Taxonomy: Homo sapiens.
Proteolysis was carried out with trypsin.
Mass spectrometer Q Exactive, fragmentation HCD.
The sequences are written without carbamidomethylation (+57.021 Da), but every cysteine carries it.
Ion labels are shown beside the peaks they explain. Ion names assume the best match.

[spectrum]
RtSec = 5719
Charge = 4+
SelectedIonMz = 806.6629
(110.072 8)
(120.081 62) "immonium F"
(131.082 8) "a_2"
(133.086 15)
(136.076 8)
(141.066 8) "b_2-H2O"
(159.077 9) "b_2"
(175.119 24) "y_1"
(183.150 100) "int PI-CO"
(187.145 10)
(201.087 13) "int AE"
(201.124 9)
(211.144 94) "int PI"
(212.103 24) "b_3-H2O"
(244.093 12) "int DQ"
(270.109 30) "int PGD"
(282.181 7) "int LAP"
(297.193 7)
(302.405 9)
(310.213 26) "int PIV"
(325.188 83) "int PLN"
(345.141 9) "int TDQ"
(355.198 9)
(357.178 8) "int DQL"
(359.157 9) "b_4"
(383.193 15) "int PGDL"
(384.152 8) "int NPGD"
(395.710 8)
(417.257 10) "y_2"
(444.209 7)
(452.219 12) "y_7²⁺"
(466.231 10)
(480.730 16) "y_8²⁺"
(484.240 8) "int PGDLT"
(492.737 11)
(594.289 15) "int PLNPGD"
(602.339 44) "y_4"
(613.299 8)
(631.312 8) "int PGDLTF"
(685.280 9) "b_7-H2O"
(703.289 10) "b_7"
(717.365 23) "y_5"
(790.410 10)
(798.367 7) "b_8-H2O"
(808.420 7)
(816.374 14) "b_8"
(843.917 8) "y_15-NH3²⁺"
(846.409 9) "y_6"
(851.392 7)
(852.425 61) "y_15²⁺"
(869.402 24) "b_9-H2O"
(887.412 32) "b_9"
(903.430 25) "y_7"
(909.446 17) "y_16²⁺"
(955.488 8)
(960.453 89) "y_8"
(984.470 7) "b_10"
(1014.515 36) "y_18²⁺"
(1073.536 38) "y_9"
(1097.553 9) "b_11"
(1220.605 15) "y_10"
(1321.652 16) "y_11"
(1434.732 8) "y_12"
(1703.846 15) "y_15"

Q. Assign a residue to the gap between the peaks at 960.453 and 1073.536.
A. The spacing of 113.083 matches leucine or isoleucine (L/I), whose residue mass is 113.084.

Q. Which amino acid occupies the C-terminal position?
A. R (arginine).

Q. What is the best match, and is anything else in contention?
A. GTAETDQLAPIVPLNPGDLTFLGGEDGQK(gg)R
Estimated probability: 99%
Next best: none close

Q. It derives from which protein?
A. Mediator of RNA polymerase II transcription subunit 12 (MED12, Q93074), residues 786 to 815.

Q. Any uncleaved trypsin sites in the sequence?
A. None present.